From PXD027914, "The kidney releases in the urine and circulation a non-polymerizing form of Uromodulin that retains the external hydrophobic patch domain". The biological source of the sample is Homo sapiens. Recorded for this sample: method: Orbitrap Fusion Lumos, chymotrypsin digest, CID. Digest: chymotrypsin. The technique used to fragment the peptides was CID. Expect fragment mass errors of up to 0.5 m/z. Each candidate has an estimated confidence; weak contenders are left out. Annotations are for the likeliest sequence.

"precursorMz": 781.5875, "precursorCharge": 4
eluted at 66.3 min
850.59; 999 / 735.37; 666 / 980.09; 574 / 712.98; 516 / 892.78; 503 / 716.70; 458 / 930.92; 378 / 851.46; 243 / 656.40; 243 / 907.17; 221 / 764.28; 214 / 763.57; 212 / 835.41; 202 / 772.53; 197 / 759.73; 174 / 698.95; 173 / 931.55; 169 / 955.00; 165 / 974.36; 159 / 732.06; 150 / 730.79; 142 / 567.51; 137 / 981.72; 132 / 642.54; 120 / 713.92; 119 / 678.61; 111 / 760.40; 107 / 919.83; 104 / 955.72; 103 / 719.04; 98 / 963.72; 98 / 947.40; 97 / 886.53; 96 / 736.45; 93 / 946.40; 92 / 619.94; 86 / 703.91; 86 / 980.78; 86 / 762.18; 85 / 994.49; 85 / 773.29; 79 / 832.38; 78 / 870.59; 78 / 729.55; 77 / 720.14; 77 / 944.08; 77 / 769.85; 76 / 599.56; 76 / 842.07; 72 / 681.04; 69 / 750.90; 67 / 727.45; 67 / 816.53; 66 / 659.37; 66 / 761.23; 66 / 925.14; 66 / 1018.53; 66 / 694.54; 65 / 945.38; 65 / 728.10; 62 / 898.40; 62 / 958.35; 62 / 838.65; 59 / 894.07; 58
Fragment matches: y(14)++ at 850.59, y(15)++ at 907.17, y(16)++ at 963.72, y(23)+++ at 892.78, y(24)+++ at 930.92, y(25)+++ at 980.09, b(9) at 946.40, b(12)++ at 656.40, b(13)++ at 712.98
Likeliest peptide: ADFDGDGHMDHLLPGC(cam)EDKNC(cam)QKSTIY, probability 99%
Modified residues: carbamidomethylation on C16 and carbamidomethylation on C21
Theoretical neutral mass: 3122.3168 Da
Precursor error: +1.3 ppm
Matched intensity: 35%
Bond coverage: 7 of 26
From protein: T-cell immunomodulatory protein (ITFG1, Q8TB96)
Protein positions: 265-291
Species: Homo sapiens
Neutral mass: 3122.321 Da
Residues whose order the peaks leave open: A1-D2, G5-M9, D10-H11, P14-Y27